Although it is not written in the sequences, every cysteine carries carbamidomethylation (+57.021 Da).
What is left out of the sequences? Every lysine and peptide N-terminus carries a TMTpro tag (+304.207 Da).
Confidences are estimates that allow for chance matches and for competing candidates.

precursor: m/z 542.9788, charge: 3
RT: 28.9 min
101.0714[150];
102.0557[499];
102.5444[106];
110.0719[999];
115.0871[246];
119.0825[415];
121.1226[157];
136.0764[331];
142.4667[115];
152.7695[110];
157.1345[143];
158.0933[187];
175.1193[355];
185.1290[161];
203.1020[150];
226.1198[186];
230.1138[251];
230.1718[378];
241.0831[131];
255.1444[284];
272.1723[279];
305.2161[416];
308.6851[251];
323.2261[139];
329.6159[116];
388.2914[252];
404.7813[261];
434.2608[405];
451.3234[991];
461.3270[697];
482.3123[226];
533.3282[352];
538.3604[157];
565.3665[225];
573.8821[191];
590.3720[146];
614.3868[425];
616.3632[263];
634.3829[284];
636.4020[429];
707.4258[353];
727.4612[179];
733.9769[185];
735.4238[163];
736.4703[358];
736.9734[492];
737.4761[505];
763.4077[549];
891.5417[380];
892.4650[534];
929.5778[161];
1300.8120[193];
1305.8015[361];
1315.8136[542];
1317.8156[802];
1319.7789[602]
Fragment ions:
102.0557 → immonium E
305.2161 → intact tag
434.2608 → b1
451.3234 → y1
533.3282 → b2
565.3665 → y2
616.3632 → b3-H2O
634.3829 → b3
636.4020 → y3
892.4650 → b5
Sequences that fit: {"EVTEEVANK": "high, 99%"}
Theoretical neutral mass: 1625.9121 Da; Intensity explained: 24%; Bond coverage: 7 of 8; Source protein: Mitofusin-1 (Mfn1, Q811U4); Position in protein: 400-408; Protein's organism: Mus musculus; Precursor neutral mass: 1625.915 Da; Order not shown by the fragments: none

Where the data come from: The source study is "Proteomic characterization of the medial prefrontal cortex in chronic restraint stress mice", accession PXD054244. Species of origin: Mus musculus. Sample details: material: medial prefrontal cortex. The sample was digested using trypsin. Instrument = Orbitrap Fusion Lumos.